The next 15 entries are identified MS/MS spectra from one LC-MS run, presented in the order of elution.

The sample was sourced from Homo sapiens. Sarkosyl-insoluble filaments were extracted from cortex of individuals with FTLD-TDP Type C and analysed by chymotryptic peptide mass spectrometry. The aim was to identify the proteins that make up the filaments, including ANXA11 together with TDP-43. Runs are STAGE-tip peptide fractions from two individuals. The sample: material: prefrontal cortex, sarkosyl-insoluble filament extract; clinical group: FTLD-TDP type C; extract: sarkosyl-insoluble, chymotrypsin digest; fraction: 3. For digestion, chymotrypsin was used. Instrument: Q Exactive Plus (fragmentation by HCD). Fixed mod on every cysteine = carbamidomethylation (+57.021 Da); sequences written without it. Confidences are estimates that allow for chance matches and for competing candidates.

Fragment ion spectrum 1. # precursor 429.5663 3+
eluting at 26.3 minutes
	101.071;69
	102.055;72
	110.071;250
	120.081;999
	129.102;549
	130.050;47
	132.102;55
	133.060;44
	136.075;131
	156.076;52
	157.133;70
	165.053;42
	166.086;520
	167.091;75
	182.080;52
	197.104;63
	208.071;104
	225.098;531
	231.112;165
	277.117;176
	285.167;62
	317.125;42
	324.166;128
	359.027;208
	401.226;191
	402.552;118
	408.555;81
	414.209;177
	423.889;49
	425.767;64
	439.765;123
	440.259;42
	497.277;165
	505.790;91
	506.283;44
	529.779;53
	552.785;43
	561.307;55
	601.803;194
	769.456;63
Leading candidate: SHVNKKALDQF (99%)
Mods: none; Monoisotopic mass: 1285.6779 Da; Matched intensity: 53%; Observed mass: 1285.677 Da
What each peak is: 101.071 Q immonium; 110.071 H immonium; 120.081 F immonium; 166.086 y1; 167.091 y1 iso1; 197.104 a2; 225.098 b2; 277.117 y2-NH3; 324.166 b3; 423.889 precursor-NH3+++; 439.765 b8++; 497.277 b9++; 561.307 b10++

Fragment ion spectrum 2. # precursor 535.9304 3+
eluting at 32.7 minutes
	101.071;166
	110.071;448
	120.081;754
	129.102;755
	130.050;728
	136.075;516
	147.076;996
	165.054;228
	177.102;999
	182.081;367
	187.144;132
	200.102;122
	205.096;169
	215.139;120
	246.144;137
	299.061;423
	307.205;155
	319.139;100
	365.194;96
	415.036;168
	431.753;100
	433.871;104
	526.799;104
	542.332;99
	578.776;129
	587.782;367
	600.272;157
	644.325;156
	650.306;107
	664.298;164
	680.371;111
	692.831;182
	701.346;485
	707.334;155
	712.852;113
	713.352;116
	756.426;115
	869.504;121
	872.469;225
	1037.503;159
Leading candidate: GFNLHSDKSRPGQY (90%)
Mods: none; Monoisotopic mass: 1604.7696 Da; Matched intensity: 49%; Observed mass: 1604.769 Da
What each peak is: 101.071 Q immonium; 110.071 H immonium; 120.081 F immonium; 136.075 Y immonium; 177.102 a2; 182.081 y1; 205.096 b2; 319.139 b3; 365.194 internal NLH; 578.776 y10-H2O++; 587.782 y10++; 644.325 y11++; 692.831 y12-NH3++; 701.346 y12++; 712.852 b13++; 713.352 b13++ iso1; 1037.503 y9

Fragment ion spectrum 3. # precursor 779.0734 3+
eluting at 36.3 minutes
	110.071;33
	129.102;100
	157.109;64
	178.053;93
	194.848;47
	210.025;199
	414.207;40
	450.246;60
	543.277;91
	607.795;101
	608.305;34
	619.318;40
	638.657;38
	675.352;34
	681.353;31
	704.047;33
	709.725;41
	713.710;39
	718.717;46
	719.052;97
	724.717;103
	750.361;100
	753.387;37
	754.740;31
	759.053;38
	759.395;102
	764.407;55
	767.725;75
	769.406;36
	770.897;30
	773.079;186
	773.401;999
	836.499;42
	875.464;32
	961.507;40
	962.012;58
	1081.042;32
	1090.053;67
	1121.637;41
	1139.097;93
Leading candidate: RQEKGGSRGEEVGELSRGKLY (90%)
Mods: none; Monoisotopic mass: 2334.2040 Da; Matched intensity: 55%; Observed mass: 2334.198 Da
What each peak is: 414.207 b3; 450.246 b8++; 543.277 b10++; 607.795 b11++; 681.353 y12-H2O++; 750.361 b14++; 773.079 precursor-H2O+++; 773.401 precursor-NH3+++; 836.499 y7; 961.507 y18++; 962.012 y18++ iso1; 1081.042 y20-H2O++; 1090.053 y20++; 1121.637 y10

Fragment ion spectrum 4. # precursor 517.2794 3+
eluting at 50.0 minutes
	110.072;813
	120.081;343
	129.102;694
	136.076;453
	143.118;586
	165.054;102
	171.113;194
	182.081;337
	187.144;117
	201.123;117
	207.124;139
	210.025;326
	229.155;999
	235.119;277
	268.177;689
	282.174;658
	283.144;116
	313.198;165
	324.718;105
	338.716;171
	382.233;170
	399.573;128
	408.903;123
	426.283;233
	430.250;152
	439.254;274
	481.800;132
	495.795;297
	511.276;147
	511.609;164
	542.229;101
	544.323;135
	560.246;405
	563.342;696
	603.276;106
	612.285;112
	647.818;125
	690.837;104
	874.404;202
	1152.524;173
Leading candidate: GRVIHLSNLPHSGY (99%)
Mods: none; Monoisotopic mass: 1548.8161 Da; Matched intensity: 53%; Observed mass: 1548.816 Da
What each peak is: 110.072 H immonium; 136.076 Y immonium; 182.081 y1; 201.123 internal LS; 207.124 internal PH-CO; 235.119 internal PH; 282.174 b5++; 313.198 b3; 338.716 b6++; 382.233 b7++; 426.283 b4; 430.250 b8-H2O++; 439.254 b8++; 495.795 b9++; 511.276 precursor-H2O+++; 511.609 precursor-NH3+++; 544.323 b10++; 560.246 y5; 563.342 b5; 874.404 y8

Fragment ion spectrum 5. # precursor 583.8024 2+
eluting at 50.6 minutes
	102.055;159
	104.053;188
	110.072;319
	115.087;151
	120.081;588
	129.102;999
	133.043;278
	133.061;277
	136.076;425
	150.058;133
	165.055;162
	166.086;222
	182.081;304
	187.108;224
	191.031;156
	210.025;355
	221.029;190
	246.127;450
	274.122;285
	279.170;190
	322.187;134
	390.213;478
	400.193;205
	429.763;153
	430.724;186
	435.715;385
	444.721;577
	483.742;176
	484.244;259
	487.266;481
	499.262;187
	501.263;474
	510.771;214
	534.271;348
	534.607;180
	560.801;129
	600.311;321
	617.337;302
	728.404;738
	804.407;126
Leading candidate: RQDVTKCLF (99%)
Mods: only the fixed ones; Monoisotopic mass: 1165.5914 Da; Matched intensity: 34%; Observed mass: 1165.590 Da
What each peak is: 120.081 F immonium; 133.043 C(cam) immonium; 166.086 y1; 279.170 y2; 400.193 b3; 435.715 b7-H2O++; 444.721 b7++; 499.262 b4; 501.263 b8++; 600.311 b5; 728.404 b6

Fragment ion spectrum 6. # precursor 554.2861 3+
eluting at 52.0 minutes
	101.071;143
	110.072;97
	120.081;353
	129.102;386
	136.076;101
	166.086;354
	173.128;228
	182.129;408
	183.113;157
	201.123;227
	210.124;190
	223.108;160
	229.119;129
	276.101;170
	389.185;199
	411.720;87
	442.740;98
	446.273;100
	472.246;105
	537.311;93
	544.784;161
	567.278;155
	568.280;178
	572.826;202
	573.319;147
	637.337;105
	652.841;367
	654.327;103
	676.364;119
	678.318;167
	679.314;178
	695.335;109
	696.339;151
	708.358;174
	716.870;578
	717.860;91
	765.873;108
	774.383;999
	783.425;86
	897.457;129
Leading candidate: IDQCAVRAATEGRTL (99%)
Mods: only the fixed ones; Monoisotopic mass: 1659.8363 Da; Matched intensity: 40%; Observed mass: 1659.836 Da
What each peak is: 101.071 Q immonium; 201.123 a2; 229.119 b2; 446.273 y4; 537.311 y10++; 572.826 y11++; 652.841 y12++; 676.364 y6; 708.358 y13-NH3++; 716.870 y13++; 765.873 y14-NH3++; 774.383 y14++

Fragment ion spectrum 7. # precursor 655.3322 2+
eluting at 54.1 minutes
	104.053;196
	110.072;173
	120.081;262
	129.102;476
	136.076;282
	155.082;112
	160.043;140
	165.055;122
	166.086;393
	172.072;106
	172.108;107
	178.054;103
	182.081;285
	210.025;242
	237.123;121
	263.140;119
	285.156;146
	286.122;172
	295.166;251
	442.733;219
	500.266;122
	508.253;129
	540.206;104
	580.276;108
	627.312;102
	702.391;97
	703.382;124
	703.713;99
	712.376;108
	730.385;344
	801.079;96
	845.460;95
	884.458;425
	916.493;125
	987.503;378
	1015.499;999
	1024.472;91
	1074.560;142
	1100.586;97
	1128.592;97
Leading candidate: SLRQTGSPGMIY (90%)
Mods: none; Monoisotopic mass: 1308.6496 Da; Matched intensity: 54%; Observed mass: 1308.650 Da
What each peak is: 104.053 M immonium; 136.076 Y immonium; 155.082 internal PG; 182.081 y1; 286.122 internal PGM; 295.166 y2; 442.733 b9++; 508.253 b10++; 580.276 y5; 702.391 a7; 712.376 b7-H2O; 730.385 b7; 884.458 b9; 987.503 a10; 1015.499 b10; 1100.586 a11; 1128.592 b11

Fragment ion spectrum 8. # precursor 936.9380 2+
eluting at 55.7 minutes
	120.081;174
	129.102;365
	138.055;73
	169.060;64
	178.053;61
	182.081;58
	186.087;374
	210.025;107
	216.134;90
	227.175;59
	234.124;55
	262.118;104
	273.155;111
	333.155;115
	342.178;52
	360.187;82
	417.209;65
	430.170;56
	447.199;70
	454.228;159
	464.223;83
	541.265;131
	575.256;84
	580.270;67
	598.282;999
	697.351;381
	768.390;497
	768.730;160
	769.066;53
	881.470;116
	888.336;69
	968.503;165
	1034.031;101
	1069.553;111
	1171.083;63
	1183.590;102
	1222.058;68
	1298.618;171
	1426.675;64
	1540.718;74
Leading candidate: ANFNQDNTSLAVGSKSGY (99%)
Mods: none; Monoisotopic mass: 1871.8650 Da; Matched intensity: 76%; Observed mass: 1871.861 Da
What each peak is: 120.081 F immonium; 169.060 b2-NH3; 182.081 y1; 186.087 b2; 216.134 internal SK; 234.124 internal NF-CO; 262.118 internal NF; 273.155 internal GSK; 333.155 b3; 360.187 internal GSKS; 430.170 b4-NH3; 447.199 b4; 454.228 y4; 541.265 y5; 575.256 b5; 580.270 y6-H2O; 598.282 y6; 697.351 y7; 768.390 y8; 881.470 y9; 968.503 y10; 1069.553 y11; 1183.590 y12; 1298.618 y13; 1426.675 y14; 1540.718 y15

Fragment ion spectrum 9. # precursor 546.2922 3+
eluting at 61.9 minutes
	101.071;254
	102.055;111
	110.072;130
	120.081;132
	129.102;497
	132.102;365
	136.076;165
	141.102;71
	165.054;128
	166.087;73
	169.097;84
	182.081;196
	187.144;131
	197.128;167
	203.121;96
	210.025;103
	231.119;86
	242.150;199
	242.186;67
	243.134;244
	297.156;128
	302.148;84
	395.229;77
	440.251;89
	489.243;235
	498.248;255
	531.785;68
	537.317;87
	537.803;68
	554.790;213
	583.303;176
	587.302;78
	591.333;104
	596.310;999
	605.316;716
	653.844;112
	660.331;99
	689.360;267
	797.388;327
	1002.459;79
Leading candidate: SSLRTDHPTLTPAQL (99%)
Mods: none; Monoisotopic mass: 1635.8580 Da; Matched intensity: 62%; Observed mass: 1635.855 Da
What each peak is: 101.071 Q immonium; 110.072 H immonium; 132.102 y1; 141.102 internal PA-CO; 169.097 internal PA; 242.150 y2-H2O; 243.134 y2-NH3; 297.156 internal PAQ; 489.243 b9-H2O++; 498.248 b9++; 554.790 b10++; 596.310 b11-H2O++; 605.316 b11++; 653.844 b12++; 660.331 b6; 689.360 b13++; 797.388 b7

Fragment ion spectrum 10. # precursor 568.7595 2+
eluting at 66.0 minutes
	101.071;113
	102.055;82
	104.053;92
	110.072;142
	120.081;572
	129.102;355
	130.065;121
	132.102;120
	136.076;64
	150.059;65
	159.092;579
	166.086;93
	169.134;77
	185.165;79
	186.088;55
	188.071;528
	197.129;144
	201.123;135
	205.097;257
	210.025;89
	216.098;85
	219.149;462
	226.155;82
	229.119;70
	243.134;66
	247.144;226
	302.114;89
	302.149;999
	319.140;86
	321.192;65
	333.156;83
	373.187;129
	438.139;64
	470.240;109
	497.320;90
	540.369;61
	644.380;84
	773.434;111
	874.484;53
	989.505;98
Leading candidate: VFGQSGAGNNW (90%)
Mods: none; Monoisotopic mass: 1135.5047 Da; Matched intensity: 38%; Observed mass: 1135.504 Da
What each peak is: 101.071 Q immonium; 120.081 F immonium; 159.092 W immonium; 186.088 internal GAG; 205.097 y1; 216.098 internal SGA; 219.149 a2; 247.144 b2; 302.114 y2-NH3; 319.140 y2; 333.156 internal FGQ

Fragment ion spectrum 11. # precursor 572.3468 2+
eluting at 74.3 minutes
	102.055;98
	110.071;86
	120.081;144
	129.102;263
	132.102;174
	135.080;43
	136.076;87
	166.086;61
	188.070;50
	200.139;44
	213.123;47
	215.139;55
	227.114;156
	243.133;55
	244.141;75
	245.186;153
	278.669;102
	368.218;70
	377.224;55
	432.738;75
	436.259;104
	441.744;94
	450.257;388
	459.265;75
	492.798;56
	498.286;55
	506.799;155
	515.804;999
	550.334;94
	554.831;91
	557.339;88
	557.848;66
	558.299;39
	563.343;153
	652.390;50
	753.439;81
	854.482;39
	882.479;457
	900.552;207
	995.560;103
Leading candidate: SRGVRLTELL (90%)
Mods: none; Monoisotopic mass: 1142.6772 Da; Matched intensity: 50%; Observed mass: 1142.679 Da
What each peak is: 102.055 E immonium; 132.102 y1; 215.139 internal LT; 227.114 b2-NH3; 243.133 internal EL; 244.141 b2; 245.186 y2; 278.669 b5++; 377.224 b7-NH3++; 441.744 b8-NH3++; 450.257 b8++; 498.286 b9-NH3++; 506.799 b9++; 563.343 precursor-H2O++; 652.390 b6-NH3; 753.439 b7-NH3; 882.479 b8-NH3; 900.552 y8; 995.560 b9-NH3

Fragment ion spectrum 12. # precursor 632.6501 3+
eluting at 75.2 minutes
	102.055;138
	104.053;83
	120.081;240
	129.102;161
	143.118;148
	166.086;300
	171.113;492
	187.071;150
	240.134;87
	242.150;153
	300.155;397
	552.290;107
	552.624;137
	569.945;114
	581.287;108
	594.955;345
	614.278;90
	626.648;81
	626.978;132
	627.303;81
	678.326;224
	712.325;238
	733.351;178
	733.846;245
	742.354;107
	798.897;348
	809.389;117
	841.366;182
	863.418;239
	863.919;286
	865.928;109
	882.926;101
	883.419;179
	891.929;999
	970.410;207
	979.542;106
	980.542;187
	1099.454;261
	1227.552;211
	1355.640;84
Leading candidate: LGELQKKEEEMRQMF (99%)
Mods: none; Monoisotopic mass: 1894.9281 Da; Matched intensity: 87%; Observed mass: 1894.928 Da
What each peak is: 102.055 E immonium; 104.053 M immonium; 120.081 F immonium; 143.118 a2; 166.086 y1; 171.113 b2; 187.071 internal GE; 242.150 internal LQ; 300.155 b3; 581.287 y4; 594.955 y14+++; 614.278 y9++; 626.648 precursor-H2O+++; 626.978 precursor-NH3+++; 678.326 y10++; 712.325 y5; 733.351 y11-H2O++; 733.846 y11-NH3++; 742.354 y11++; 798.897 y12++; 841.366 y6; 863.418 y13++; 863.919 y13++ iso1; 865.928 b14++; 882.926 y14-H2O++; 883.419 y14-NH3++; 891.929 y14++; 970.410 y7; 1099.454 y8; 1227.552 y9; 1355.640 y10

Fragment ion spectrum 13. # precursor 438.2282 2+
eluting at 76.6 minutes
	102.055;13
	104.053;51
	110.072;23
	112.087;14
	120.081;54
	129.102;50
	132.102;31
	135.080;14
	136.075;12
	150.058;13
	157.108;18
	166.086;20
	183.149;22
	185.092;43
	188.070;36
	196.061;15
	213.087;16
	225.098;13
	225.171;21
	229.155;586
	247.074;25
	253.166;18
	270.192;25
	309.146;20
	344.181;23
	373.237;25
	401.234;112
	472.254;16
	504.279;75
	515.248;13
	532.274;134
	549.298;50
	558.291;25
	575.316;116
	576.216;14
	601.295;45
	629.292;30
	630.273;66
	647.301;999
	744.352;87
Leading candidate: RLMMDPL (99%)
Mods: none; Monoisotopic mass: 874.4405 Da; Matched intensity: 80%; Observed mass: 874.442 Da
What each peak is: 104.053 M immonium; 112.087 R-NH3 immonium; 132.102 y1; 185.092 internal DP-CO; 213.087 internal DP; 229.155 y2; 247.074 internal MD; 253.166 b2-NH3; 270.192 b2; 344.181 y3; 373.237 a3; 401.234 b3; 504.279 a4; 515.248 b4-NH3; 532.274 b4; 629.292 b5-H2O; 630.273 b5-NH3; 647.301 b5; 744.352 b6

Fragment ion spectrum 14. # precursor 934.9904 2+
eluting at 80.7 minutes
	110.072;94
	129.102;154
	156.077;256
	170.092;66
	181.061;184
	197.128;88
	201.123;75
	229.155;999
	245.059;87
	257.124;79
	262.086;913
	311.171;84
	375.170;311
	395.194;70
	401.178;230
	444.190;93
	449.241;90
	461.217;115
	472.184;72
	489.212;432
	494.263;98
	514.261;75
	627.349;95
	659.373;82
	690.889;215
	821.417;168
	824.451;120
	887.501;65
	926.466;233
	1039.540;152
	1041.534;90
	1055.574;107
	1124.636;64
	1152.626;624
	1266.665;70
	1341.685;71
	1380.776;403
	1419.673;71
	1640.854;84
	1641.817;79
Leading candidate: NM(+15.99)LNPPAEVTTKSQIPL (90%)
Mods: oxidation on M2; Monoisotopic mass: 1867.9713 Da; Matched intensity: 52%; Observed mass: 1867.966 Da
What each peak is: 201.123 internal VT; 229.155 y2; 245.059 b2-NH3; 262.086 b2; 311.171 b3-CH4SO; 375.170 b3; 395.194 internal PPAE; 461.217 a4; 472.184 b4-NH3; 489.212 b4; 494.263 internal PPAEV; 690.889 y13++; 1380.776 y13

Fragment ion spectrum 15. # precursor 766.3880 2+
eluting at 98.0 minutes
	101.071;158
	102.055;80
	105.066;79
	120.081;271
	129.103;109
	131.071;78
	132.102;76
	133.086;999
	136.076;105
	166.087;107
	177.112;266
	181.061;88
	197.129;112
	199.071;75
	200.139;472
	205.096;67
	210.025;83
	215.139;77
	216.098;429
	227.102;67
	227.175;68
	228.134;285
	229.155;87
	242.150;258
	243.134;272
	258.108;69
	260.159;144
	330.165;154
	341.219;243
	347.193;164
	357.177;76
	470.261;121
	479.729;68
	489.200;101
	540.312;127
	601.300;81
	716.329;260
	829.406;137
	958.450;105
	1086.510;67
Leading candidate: NLLEMDIEQVSQL (99%)
Mods: none; Monoisotopic mass: 1530.7600 Da; Matched intensity: 49%; Observed mass: 1530.761 Da
What each peak is: 101.071 Q immonium; 102.055 E immonium; 132.102 y1; 200.139 a2; 228.134 b2; 242.150 y2-H2O; 243.134 y2-NH3; 260.159 y2; 330.165 y3-NH3; 341.219 b3; 347.193 y3; 357.177 internal EQV; 470.261 b4; 489.200 internal LEMD; 601.300 b5; 716.329 b6; 829.406 b7; 958.450 b8; 1086.510 b9